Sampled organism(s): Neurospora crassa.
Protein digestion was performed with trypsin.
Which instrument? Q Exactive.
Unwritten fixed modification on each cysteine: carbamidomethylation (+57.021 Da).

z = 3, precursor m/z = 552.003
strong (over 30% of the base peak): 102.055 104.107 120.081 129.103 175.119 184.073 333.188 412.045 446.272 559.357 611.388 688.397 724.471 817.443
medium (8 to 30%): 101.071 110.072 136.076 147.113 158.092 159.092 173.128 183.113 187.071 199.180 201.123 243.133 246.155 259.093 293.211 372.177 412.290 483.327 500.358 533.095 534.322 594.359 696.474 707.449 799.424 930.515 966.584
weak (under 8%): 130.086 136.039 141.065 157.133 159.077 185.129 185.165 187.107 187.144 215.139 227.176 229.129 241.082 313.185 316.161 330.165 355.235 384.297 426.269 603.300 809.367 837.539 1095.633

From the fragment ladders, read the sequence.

Given a precursor m/z of 552.003 and a charge of 3+, the neutral mass equals 1652.987 Da.

y ladder (C-terminus first), start = water + proton (19.018):
y1 175.119: +156.101 = R
y2 246.155: +71.036 = A
y3 333.188: +87.033 = S
y4 446.272: +113.084 = L/I
y5 559.357: +113.085 = L/I
y6 688.397: +129.040 = E
y7 817.443: +129.046 = E
y8 930.515: +113.072 = L/I
The last y ion falls 723.48 short of MH+, which corresponds to a gap (residues unknown)

Here is the b series, read from the N-terminus and starting from a proton (1.007):
b(n) 412.290: +411.283 = a gap (residues unknown)
b(n) 483.327: +71.037 = A
b(n) 611.388: +128.061 = Q
b(n) 724.471: +113.083 = L/I
b(n) 837.539: +113.068 = L/I
b(n) 966.584: +129.045 = E
b(n) 1095.633: +129.049 = E

These singly charged ions give only part of the sequence: <411.283>AQLLEELLSAR. Each L may be isoleucine.

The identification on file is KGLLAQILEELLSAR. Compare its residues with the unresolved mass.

411.283 Da is KGLL, whose residues add up to 411.285.
Peptide mass: 1652.983 Da (calculated).

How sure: 0.99
Annotation: 175.119 y1; 246.155 y2; 333.188 y3; 446.272 y4; 559.357 y5; 688.397 y6; 817.443 y7; 930.515 y8; 412.290 b4; 483.327 b5; 611.388 b6; 724.471 b7; 837.539 b8; 966.584 b9; 1095.633 b10; 158.092 y1-NH3; 229.129 y2-NH3; 316.161 y3-NH3; 799.424 y7-H2O; 594.359 b6-NH3; 707.449 b7-NH3; 384.297 a4; 696.474 a7; 141.065 internal SA-H2O; 157.133 internal LA-CO; 159.077 internal SA; 173.128 internal LS-CO; 183.113 internal LS-H2O; 185.129 internal LA; 199.180 internal LL-CO; 201.123 internal LS; 215.139 internal LE-CO; 227.176 internal LL; 241.082 internal EE-H2O; 243.133 internal LE; 259.093 internal EE; 313.185 internal LAQ; 355.235 internal QIL; 372.177 internal LEE; 426.269 internal LLAQ; 101.071 immonium Q; 102.055 immonium E